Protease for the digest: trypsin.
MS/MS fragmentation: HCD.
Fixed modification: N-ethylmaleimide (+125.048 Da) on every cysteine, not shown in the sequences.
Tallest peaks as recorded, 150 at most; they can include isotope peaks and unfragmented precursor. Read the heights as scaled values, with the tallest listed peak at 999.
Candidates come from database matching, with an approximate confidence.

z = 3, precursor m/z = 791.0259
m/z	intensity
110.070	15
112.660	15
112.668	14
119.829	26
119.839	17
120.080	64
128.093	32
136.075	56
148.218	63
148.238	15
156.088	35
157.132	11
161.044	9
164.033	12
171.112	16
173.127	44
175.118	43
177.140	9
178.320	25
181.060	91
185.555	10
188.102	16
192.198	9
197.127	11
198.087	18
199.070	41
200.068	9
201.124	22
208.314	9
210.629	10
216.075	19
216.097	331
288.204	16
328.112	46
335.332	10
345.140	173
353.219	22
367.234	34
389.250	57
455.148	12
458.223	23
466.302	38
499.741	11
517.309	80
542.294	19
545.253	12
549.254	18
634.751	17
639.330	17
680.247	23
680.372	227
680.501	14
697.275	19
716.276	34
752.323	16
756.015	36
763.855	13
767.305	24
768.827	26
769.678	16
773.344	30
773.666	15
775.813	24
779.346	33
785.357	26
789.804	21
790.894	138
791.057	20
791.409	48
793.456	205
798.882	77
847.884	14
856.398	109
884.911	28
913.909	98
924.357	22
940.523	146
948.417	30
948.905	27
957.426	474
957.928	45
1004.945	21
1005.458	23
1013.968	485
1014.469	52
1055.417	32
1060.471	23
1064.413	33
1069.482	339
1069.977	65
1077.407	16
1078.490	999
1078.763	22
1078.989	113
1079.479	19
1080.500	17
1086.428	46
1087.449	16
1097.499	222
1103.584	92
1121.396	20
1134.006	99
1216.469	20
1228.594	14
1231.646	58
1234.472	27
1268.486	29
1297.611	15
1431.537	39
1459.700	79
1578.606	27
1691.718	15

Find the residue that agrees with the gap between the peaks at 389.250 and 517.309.
Taking the difference yields 128.059, in agreement with glutamine (Q), residue mass 128.059.

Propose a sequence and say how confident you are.
SQELSDDHCQYFLYQTLR
Conf.: 0.99
Other contenders: n/a

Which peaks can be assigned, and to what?
H immonium 110.070, F immonium 120.080, Y immonium 136.075, int(LS-CO) 173.127, y1+ 175.118, a2+ 188.102, b2-H2O+ 198.087, b2-NH3+ 199.070, int(LS) 201.124, b2+ 216.097, y2+ 288.204, b3-NH3+ 328.112, b3+ 345.140, y3+ 389.250, int(SDDH) 455.148, b4+ 458.223, y4+ 517.309, b5+ 545.253, y5+ 680.372, b11++ 716.276, precursor-NH3+++ 785.357, y6+ 793.456, y11++ 798.882, y12-NH3++ 847.884, y12++ 856.398, y13++ 913.909, y7+ 940.523, y14-H2O++ 948.417, y14-NH3++ 948.905, y14++ 957.426, y14++ isotope 957.928, y15++ 1013.968, y15++ isotope 1014.469, y16-H2O++ 1069.482, y16-H2O++ isotope 1069.977, y16++ 1078.490, y16++ isotope 1078.989, y8+ 1103.584, y17-NH3++ 1134.006, y9+ 1231.646, b10+ 1268.486, b11+ 1431.537, y10+ 1459.700, b12+ 1578.606